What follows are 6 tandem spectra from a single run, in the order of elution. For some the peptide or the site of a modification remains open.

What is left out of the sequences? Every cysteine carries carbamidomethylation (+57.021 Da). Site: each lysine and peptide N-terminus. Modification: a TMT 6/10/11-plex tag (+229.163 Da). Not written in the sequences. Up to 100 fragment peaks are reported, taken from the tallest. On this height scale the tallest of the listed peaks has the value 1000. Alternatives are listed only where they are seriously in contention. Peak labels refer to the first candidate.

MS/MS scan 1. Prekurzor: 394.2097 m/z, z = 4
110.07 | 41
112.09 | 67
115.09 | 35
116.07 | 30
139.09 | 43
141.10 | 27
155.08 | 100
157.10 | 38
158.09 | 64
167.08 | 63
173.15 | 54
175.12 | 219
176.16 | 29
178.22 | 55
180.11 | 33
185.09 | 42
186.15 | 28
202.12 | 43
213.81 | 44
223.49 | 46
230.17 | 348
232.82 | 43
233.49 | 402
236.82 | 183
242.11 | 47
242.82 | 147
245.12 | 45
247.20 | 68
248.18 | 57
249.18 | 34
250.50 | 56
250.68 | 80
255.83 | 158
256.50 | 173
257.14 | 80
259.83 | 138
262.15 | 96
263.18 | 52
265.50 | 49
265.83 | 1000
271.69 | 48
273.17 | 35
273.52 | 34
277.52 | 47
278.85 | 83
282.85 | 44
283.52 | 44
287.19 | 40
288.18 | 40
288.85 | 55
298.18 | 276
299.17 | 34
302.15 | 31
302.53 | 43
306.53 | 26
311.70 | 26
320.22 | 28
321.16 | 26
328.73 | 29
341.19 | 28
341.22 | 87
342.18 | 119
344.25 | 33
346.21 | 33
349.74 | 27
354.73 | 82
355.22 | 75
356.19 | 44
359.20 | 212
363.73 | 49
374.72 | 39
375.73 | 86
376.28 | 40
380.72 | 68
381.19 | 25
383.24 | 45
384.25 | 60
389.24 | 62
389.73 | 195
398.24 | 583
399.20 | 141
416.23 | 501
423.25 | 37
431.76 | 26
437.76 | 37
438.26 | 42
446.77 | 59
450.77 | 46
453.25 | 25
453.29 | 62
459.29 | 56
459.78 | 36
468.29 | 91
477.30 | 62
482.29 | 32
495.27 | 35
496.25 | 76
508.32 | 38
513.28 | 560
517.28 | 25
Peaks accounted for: 175.12 y1, 262.15 y2, 359.20 y3, 180.11 y3^2, 416.23 y4, 513.28 y5, 257.14 y5^2, 271.69 b2^2, 320.22 b3^2, 213.81 b3^3, 363.73 b4^2, 242.82 b4^3, 158.09 y1-NH3, 245.12 y2-NH3, 341.19 y3-H2O, 342.18 y3-NH3, 399.20 y4-NH3, 495.27 y5-H2O, 496.25 y5-NH3, 263.18 b2-NH3^2, 311.70 b3-NH3^2, 354.73 b4-H2O^2, 355.22 b4-NH3^2, 398.24 b5-H3PO4^2, 446.77 b6-H3PO4^2, 482.29 b7-H3PO4^2, 242.11 internal GPS, 112.09 immonium R-NH3, 230.17 whole tag
Assignment: RRPSS[Phospho]PAPGPSR [85%]; or RRPS[Phospho]SPAPGPSR [15%]
Calculated monoisotopic mass: 1572.8089 Da

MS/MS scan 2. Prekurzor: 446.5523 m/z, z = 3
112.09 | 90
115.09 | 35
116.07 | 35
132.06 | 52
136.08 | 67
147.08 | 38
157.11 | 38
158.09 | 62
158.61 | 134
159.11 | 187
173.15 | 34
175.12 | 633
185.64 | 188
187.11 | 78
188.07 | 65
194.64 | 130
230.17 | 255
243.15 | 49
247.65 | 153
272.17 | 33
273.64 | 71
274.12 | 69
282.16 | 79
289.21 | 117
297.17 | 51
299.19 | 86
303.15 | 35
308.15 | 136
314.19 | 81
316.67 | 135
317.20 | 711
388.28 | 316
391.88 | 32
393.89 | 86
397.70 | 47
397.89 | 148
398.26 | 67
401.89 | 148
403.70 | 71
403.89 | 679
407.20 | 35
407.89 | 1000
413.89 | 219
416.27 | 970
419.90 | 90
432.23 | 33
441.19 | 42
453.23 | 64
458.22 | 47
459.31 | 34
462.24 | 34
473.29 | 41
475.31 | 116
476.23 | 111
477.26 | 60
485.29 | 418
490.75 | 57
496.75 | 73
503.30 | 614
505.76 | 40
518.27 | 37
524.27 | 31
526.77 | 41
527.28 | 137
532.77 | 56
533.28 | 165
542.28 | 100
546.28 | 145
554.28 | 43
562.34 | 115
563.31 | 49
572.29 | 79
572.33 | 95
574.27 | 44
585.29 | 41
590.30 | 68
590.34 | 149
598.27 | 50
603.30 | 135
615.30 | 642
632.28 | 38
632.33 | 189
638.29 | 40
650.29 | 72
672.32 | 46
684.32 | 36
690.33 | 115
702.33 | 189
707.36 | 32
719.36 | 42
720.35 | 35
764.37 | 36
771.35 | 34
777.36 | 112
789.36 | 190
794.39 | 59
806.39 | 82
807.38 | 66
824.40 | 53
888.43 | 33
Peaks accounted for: 175.12 y1, 247.65 y3^2, 317.20 b1, 416.27 b2, 503.30 b3, 590.34 b4, 157.11 y1-H2O, 158.09 y1-NH3, 314.19 y2-NH3, 477.26 y3-NH3, 563.31 y4-H3PO4, 282.16 y4-H3PO4^2, 824.40 y7-H3PO4, 462.24 y8-H3PO4^2, 398.26 b2-H2O, 485.29 b3-H2O, 572.33 b4-H2O, 533.28 b8-H3PO4^2, 289.21 a1, 388.28 a2, 475.31 a3, 562.34 a4, 413.89 p-H3PO4^3, 112.09 immonium R-NH3, 136.08 immonium Y, 230.17 whole tag
Assignment: SVSSSS[Phospho]YRR [98%]
Calculated monoisotopic mass: 1336.6339 Da

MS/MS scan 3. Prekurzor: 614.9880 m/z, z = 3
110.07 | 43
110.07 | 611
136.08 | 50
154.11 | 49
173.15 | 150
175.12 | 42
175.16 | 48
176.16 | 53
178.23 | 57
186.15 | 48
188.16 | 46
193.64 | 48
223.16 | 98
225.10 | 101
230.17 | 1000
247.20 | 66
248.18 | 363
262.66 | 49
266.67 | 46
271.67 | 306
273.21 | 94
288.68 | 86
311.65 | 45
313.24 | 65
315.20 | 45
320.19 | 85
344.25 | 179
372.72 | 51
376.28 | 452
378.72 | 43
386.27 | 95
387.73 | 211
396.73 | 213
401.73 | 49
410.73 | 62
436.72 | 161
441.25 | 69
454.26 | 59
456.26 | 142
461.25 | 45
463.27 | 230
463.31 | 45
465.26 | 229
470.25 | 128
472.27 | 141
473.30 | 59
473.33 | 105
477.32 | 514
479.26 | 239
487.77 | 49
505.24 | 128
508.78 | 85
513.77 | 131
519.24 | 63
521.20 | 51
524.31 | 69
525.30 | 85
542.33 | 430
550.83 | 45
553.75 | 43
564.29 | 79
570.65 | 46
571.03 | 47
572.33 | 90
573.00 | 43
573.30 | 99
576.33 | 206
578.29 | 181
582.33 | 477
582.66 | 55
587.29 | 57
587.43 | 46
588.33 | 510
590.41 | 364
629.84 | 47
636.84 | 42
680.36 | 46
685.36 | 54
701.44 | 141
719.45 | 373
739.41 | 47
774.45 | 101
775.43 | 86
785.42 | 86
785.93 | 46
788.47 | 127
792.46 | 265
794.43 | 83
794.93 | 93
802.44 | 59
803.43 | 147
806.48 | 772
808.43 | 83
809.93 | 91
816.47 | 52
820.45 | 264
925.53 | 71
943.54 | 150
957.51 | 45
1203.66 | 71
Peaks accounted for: 376.28 y1, 477.32 y2, 590.41 y3, 719.45 y4, 806.48 y5, 943.54 y6, 472.27 y6^2, 1203.66 y8, 386.27 b1, 193.64 b1^2, 473.30 b2, 519.24 b6^2, 701.44 y4-H2O, 788.47 y5-H2O, 925.53 y6-H2O, 463.27 y6-H2O^2, 636.84 y9-H3PO4^2, 680.36 y10-H3PO4^2, 542.33 b3-H3PO4, 271.67 b3-H3PO4^2, 311.65 b3-H2O^2, 320.19 b4-H3PO4^2, 802.44 b5-H3PO4, 401.73 b5-H3PO4^2, 470.25 b6-H3PO4^2, 513.77 b7-H3PO4^2, 553.75 b7-H2O^2, 578.29 b8-H3PO4^2, 685.36 b10-H3PO4^2, 582.33 p-H3PO4^3, 225.10 internal HS, 110.07 immonium H, 136.08 immonium Y, 230.17 whole tag
Assignment: RSS[Phospho]PYHSELTK [98%]
Calculated monoisotopic mass: 1841.9443 Da

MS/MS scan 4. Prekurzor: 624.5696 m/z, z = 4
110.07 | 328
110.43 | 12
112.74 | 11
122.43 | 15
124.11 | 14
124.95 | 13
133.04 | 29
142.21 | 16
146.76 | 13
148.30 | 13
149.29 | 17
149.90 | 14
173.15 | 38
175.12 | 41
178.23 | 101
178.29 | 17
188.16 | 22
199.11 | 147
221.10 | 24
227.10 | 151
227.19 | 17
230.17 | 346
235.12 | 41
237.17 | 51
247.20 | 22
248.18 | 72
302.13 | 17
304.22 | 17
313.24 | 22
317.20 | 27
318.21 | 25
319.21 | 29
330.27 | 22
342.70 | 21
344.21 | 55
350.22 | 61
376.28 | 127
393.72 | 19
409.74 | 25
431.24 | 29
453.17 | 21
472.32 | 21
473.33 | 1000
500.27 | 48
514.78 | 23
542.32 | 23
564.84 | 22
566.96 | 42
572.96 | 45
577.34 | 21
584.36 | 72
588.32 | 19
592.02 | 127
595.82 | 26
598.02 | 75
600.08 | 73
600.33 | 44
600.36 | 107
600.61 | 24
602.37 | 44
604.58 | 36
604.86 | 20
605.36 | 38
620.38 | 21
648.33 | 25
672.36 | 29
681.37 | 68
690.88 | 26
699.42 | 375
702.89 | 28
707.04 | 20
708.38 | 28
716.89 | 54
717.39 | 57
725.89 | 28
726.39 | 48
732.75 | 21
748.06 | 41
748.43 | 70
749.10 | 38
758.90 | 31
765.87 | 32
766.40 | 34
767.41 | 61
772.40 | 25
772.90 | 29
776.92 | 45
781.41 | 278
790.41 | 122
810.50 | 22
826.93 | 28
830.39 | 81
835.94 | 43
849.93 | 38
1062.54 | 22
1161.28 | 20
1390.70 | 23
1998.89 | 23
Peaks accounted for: 376.28 y1, 473.33 y2, 237.17 y2^2, 602.37 y3, 699.42 y4, 350.22 y4^2, 344.21 b1, 431.24 b2, 765.87 b10^2, 830.39 b11^2, 584.36 y3-H2O, 409.74 y5-H2O^2, 500.27 b3-H3PO4, 681.37 b9-H3PO4^2, 716.89 b10-H3PO4^2, 781.41 b11-H3PO4^2, 849.93 b12-H3PO4^2, 600.08 p-H3PO4^4, 199.11 internal PE-CO, 227.10 internal PE, 235.12 internal HP, 110.07 immonium H, 133.04 immonium C(cam), 230.17 whole tag, 600.33 p-H3PO4^4 isotope, 717.39 b10-H3PO4^2 isotope
Assignment: NSS[Phospho]IKSGSCAEHPEPK [55%]; or NSSIKSGS[Phospho]CAEHPEPK [20%]; or NSSIKS[Phospho]GSCAEHPEPK [15%]

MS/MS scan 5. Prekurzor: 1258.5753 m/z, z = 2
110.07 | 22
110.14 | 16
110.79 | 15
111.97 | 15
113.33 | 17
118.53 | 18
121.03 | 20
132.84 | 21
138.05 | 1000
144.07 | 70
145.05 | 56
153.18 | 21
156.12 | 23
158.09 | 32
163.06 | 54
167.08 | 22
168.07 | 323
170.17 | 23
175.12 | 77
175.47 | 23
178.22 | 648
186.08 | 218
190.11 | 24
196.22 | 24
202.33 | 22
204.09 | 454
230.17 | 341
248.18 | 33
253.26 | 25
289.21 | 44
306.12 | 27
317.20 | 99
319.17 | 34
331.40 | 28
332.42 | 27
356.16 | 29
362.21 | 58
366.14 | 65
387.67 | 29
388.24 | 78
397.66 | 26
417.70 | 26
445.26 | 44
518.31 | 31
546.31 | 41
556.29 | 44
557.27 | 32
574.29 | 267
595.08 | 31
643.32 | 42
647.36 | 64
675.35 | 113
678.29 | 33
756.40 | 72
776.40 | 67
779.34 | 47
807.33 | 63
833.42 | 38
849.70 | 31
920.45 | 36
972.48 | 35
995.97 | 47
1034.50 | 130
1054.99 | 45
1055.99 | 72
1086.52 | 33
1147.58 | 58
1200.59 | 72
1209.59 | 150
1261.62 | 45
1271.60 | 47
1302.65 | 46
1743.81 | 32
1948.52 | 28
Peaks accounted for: 175.12 y1, 319.17 y3, 574.29 y6, 317.20 b1, 388.24 b2, 445.26 b3, 546.31 b4, 675.35 b5, 776.40 b6, 833.42 b7, 920.45 b8, 1034.50 b9, 1147.58 b10, 1261.62 b11, 158.09 y1-NH3, 556.29 y6-H2O, 557.27 y6-NH3, 643.32 y7-H3PO4, 756.40 y8-H3PO4, 972.48 y10-H3PO4, 1086.52 y11-H3PO4, 1271.60 y13-H3PO4, 1743.81 y18-H3PO4, 289.21 a1, 518.31 a4, 647.36 a5, 1209.59 p-H3PO4^2, 230.17 whole tag
Assignment: SAGTETGSNINANSELS[Phospho]PSAGSR [99%]
Calculated monoisotopic mass: 2515.1391 Da

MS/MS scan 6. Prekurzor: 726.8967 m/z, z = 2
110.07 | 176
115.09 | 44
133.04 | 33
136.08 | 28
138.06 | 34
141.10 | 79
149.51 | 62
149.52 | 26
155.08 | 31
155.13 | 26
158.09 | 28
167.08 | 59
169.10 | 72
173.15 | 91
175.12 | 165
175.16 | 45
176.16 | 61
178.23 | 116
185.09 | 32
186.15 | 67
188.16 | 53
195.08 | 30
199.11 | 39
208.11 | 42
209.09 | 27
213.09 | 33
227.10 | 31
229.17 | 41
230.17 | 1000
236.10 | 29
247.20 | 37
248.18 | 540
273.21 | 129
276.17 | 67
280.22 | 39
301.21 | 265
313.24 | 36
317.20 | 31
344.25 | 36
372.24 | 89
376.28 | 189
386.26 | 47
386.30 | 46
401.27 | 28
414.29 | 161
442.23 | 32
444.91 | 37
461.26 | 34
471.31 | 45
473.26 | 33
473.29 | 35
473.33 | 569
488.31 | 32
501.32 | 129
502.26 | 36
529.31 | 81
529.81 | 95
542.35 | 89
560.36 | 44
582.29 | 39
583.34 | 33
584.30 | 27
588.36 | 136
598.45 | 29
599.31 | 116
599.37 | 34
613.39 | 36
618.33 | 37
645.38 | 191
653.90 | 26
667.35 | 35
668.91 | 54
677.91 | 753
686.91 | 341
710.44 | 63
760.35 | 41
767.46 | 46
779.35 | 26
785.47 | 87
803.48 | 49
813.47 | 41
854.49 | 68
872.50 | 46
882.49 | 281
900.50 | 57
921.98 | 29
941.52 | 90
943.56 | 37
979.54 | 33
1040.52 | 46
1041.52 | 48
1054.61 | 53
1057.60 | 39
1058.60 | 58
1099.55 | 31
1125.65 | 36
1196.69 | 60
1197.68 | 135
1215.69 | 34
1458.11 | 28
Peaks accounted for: 376.28 y1, 473.33 y2, 301.21 b1, 414.29 b2, 501.32 b3, 588.36 b4, 645.38 b5, 813.47 b7, 542.35 y3-H3PO4, 613.39 y4-H3PO4, 710.44 y5-H3PO4, 767.46 y6-H3PO4, 854.49 y7-H3PO4, 941.52 y8-H3PO4, 1054.61 y9-H3PO4, 882.49 b8-H3PO4, 979.54 b9-H3PO4, 273.21 a1, 386.30 a2, 560.36 a4, 785.47 a7, 677.91 p-H3PO4^2, 230.17 whole tag
Assignment: ALSSGPAS[Phospho]PK [99%]
Calculated monoisotopic mass: 1451.7791 Da

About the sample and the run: The biological source of the sample is Mus musculus. Phosphoproteomic comparison of IRE1 knockout mouse embryonic fibroblasts with knockout cells re-expressing HA-tagged IRE1, grown in 25 mM glucose medium. Biological replicates of both genotypes were TMT-labelled, pooled and analysed in a single multiplexed run after phosphopeptide enrichment. Sample conditions: strain: mouse embryonic fibroblasts; material: cells; medium: 25 mM glucose medium; extract: Fe-NTA phosphopeptide enrichment; mixed genotypes: IRE1 knockout and IRE1 knockout with IRE1-HA re-expression. Protein cleavage by trypsin. Acquisition: HCD on Orbitrap Fusion Lumos.